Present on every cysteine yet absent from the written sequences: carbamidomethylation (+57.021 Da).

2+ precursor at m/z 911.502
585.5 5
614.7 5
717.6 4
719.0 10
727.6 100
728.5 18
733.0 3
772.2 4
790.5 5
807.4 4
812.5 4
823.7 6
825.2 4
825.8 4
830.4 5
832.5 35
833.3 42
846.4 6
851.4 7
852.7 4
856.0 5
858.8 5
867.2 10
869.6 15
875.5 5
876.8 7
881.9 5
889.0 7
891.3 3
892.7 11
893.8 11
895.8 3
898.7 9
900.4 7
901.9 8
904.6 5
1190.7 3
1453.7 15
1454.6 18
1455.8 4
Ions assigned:
ion	m/z
y8	812.5
y9 +G	869.6
y14	1453.7
y14^2	727.6
y16^2 +PI	832.5
y9-18	851.4
b8-17	807.4
Match: SAPIPETQEGPVTVVVAK (good, 90%)
Modifications: none
Chemical formula: C81H136N20O27
Calculated mass: 1820.9884 Da
Bond coverage: 4 of 17
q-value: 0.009
Source protein: Protein disulfide-isomerase (M408DRAFT_207741, A0A0C2X8F7)
Position in protein: 352-369
Protein's organism: Serendipita vermifera
Order not shown by the fragments: S1-A2, P3-I4, P5-E9, P11-K18

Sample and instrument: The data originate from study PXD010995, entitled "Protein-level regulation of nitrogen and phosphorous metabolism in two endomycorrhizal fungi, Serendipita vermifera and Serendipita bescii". Sample organism: Serendipita vermifera MAFF 305830. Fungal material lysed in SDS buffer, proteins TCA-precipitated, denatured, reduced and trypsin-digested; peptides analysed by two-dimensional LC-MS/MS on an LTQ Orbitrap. Conditions of this sample: method: 2D LC-MS/MS, LTQ Orbitrap. The protein sample was treated with trypsin for digestion. The fragment scans are low resolution (about ±0.5 m/z).